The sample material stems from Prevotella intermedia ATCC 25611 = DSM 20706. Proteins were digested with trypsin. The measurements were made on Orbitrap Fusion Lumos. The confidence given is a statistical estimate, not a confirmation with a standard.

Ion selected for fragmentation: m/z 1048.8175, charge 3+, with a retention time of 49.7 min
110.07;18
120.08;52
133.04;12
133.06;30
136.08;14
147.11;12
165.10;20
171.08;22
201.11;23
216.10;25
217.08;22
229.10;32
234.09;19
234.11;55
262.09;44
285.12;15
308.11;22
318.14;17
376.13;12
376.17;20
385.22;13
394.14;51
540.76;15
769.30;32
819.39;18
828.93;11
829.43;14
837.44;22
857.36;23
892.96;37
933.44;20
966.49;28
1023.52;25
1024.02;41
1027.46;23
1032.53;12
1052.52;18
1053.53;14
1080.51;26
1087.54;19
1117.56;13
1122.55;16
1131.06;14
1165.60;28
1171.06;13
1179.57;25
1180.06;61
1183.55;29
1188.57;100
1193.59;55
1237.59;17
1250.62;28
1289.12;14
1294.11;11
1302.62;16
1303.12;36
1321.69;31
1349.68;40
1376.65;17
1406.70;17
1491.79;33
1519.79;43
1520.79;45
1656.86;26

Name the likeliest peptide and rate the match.
1. LRDTFGENFIGVGIHQFNQSDPMFC[Carbamidomethyl]TN - secure, 99%

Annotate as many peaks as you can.
110.07: immonium H, 120.08: immonium F, 133.04: immonium C(cam), 133.06: y1, 201.11: internal PM-CO, 216.10: y2-H2O, 217.08: y2-NH3, 229.10: internal PM, 234.09: internal C[Carbamidomethyl]T-CO, 234.11: y2, 262.09: internal C[Carbamidomethyl]T, 308.11: internal FC[Carbamidomethyl], 376.13: y3-H2O, 376.17: internal PMF, 385.22: b3, 394.14: y3, 540.76: b9++, 769.30: y6, 819.39: b7, 828.93: b15++, 829.43: b15++ iso1, 892.96: b16++, 933.44: b8, 966.49: b17++, 1023.52: b18++, 1024.02: b18++ iso1, 1052.52: a9, 1080.51: b9, 1087.54: b19++, 1122.55: b20-NH3++, 1131.06: b20++, 1165.60: a10, 1179.57: b21-H2O++, 1180.06: b21-NH3++, 1188.57: b21++, 1193.59: b10, 1250.62: b11, 1294.11: b23-NH3++, 1302.62: b23++, 1303.12: b23++ iso1, 1321.69: a12, 1349.68: b12, 1406.70: b13, 1491.79: a14, 1519.79: b14, 1520.79: b14 iso1, 1656.86: b15

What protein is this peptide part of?
Hemin-binding protein (CUC04_01960, A0A2G9IES4), residues 371 to 397; it is shared, with other genes numbering 3.

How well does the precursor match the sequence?
Against the calculated m/z of 1048.8149, the error is +2.5 ppm.

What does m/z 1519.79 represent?
For m/z 1519.79, the assignment is b14: the first 14 residues (LRDTFGENFIGVGI), charge 1+.

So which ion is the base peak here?
m/z 1188.57 represents b21++, namely the first 21 residues (LRDTFGENFIGVGIHQFNQSD), charge 2+.